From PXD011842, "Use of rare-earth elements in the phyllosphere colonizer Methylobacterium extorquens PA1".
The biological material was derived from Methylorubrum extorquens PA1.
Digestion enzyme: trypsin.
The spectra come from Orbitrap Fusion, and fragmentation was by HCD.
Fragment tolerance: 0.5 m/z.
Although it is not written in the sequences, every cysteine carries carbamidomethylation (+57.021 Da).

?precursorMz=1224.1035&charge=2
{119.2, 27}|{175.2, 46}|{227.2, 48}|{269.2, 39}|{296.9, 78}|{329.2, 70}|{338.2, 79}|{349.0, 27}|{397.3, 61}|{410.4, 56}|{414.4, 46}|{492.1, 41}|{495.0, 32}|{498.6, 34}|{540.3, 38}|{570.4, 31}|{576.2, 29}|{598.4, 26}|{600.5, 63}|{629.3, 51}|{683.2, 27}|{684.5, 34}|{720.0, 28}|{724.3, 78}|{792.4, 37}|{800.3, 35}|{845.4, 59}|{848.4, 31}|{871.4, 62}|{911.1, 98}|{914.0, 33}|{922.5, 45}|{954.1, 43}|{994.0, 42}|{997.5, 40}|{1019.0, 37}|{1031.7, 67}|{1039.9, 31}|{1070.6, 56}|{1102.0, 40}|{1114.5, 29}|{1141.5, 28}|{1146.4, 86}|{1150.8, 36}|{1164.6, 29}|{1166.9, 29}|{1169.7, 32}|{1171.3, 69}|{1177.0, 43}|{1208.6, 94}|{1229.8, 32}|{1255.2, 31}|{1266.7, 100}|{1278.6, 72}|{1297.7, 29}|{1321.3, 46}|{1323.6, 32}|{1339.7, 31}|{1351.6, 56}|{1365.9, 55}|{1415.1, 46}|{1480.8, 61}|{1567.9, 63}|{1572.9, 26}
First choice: GGVDVGGPIQSDVPWLADQFAYR - very strong
Theoretical neutral mass: 2446.1917 Da
Precursor error: +0.3 ppm
Explained intensity: 24%
Bonds covered: 11 of 22
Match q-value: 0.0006
Explained peaks:
y10	1266.7
y2	338.2
b14	1278.6
b4	329.2
y13	1567.9
y12	1480.8
y11	1365.9
y1	175.2
y5	684.5
y9	1169.7
y14²⁺	848.4
y21²⁺	1166.9
b13-NH3	1164.6
y11²⁺	683.2